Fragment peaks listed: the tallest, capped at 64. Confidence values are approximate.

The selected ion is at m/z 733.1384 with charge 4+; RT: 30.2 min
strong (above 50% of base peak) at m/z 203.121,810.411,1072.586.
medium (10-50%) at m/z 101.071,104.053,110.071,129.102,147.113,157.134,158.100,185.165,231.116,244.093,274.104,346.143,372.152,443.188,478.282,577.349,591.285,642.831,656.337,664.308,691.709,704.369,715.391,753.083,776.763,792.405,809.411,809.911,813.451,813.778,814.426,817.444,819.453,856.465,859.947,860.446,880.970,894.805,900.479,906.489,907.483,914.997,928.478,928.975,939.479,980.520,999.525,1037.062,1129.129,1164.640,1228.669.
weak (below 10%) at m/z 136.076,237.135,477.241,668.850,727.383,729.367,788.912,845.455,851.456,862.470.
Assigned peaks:
- y(1)+, 147.113
- y(8)+, 817.444
- y(17)++, 914.997
- y(18)++, 980.520
- y(19)++, 1037.062
- y(19)+++, 691.709
- y(20)++, 1072.586
- y(20)+++, 715.391
- y(21)++, 1129.129
- y(21)+++, 753.083
- y(22)++, 1164.640
- y(22)+++, 776.763
- y(23)++, 1228.669
- y(23)+++, 819.453
- y(25)+++, 900.479
- b(2)+, 231.116
- b(3)+, 346.143
- b(26)+++, 928.478
- y(1)-H2O+, 129.102
- y(17)-NH3++, 906.489
- a(2)+, 203.121
- DQ internal, 244.093
- DQQ internal, 372.152
- DQQA internal, 443.188
- imm(Q), 101.071
- imm(M), 104.053
Candidates, best first:
1. MVDQQAIALMQEARAKEAKNDLSGAIK, 90%
Formula: C123H213N37O41S2
Mass error: +2.9 ppm
Intensity explained: 49%
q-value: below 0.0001
Species: Akkermansia muciniphila
Neutral mass: 2928.524 Da
Order not fixed by the main ion series: M1-V2, Q11-K19, N20-I26
Likely co-fragmented peptide: VIQHVPADMGGALLKETMQR, 3+, precursor 732.05. Ions: b(4)+ 478.282, b(5)+ 577.349, y(5)+ 664.308, y(6)+ 792.405

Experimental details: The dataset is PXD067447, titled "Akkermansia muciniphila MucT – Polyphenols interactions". The analysed material came from Akkermansia muciniphila ATCC BAA-835. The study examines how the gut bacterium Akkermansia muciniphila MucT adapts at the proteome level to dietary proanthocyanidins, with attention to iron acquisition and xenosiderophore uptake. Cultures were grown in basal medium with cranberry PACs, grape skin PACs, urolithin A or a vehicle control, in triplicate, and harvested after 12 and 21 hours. Sample details: strain: MucT (ATCC BAA-835); material: cells; medium: basal medium; treatment: vehicle control; time: 12 h. Digestion was done with trypsin. Instrument: Orbitrap Exploris 480, HCD.